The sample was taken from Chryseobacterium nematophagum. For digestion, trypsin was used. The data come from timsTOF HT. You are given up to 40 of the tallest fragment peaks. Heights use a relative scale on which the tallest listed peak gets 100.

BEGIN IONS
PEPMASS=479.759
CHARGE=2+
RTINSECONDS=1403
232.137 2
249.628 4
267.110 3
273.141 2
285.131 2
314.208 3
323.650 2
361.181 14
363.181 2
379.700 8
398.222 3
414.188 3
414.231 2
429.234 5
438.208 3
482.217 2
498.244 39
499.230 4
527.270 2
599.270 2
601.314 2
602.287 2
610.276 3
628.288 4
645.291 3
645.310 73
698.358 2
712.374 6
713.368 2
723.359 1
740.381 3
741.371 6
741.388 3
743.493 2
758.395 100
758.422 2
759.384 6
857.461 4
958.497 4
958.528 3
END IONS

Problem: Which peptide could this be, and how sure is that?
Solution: {"TVLFHEGR": "99%"}

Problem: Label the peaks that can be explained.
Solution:
  232.137 y2
  361.181 y3
  498.244 y4
  249.628 y4++
  645.310 y5
  758.395 y6
  379.700 y6++
  857.461 y7
  429.234 y7++
  314.208 b3
  628.288 y5-NH3
  740.381 y6-H2O
  741.371 y6-NH3
  267.110 int. HE

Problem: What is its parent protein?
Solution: histidine kinase (D1632_06145, A0A3M7L907), residues 206 to 213.